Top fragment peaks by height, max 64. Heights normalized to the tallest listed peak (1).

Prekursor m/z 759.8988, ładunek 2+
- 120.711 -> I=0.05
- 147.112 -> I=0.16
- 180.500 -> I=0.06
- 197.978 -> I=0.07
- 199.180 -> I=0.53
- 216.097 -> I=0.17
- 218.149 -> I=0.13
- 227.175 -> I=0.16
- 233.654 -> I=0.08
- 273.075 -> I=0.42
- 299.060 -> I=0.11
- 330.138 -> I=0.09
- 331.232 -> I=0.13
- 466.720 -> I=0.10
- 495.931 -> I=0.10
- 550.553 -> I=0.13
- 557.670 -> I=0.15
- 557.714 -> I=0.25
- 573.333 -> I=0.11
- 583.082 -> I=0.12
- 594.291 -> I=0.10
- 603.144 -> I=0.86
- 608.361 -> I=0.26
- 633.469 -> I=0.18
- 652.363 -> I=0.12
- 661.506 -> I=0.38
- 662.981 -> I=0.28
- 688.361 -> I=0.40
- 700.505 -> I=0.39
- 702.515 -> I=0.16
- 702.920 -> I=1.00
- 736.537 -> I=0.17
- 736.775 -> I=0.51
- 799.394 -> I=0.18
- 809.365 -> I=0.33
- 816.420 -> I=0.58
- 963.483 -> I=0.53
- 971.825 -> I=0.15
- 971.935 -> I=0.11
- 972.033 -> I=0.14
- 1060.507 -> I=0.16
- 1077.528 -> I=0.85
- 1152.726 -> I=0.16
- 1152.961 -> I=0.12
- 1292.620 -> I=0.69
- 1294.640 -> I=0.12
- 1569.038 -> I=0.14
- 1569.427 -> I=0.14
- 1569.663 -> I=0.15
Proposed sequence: LLSQNFQDNQIAK (very strong)
Formula: C66H107N19O22
Theoretical neutral mass: 1517.7838 Da
Precursor mass error: -0.5 ppm
Bonds covered: 10 of 12
Protein: Uncharacterized protein (SS50377_11153, V6LV75)
Position in protein: 129-141
Protein's organism: Spironucleus salmonicida
Observed mass: 1517.783 Da
Order not shown by the fragments: S3-Q4
Matched peaks: y1 = 147.11; a2 = 199.18; y2 = 218.15; b2 = 227.18; SQN internal = 330.14; y3 = 331.23; y5 = 573.33; y10-18^2 = 594.29; y6 = 688.36; y7-17 = 799.39; y7 = 816.42; y8 = 963.48; b9 = 1060.51; y9 = 1077.53; y11 = 1292.62

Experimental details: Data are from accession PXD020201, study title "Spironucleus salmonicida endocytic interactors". Biological source: Spironucleus salmonicida. The sample: extract: native anti-HA co-immunoprecipitation eluate. The proteins were cleaved with trypsin. Instrument of acquisition: Orbitrap Fusion Lumos.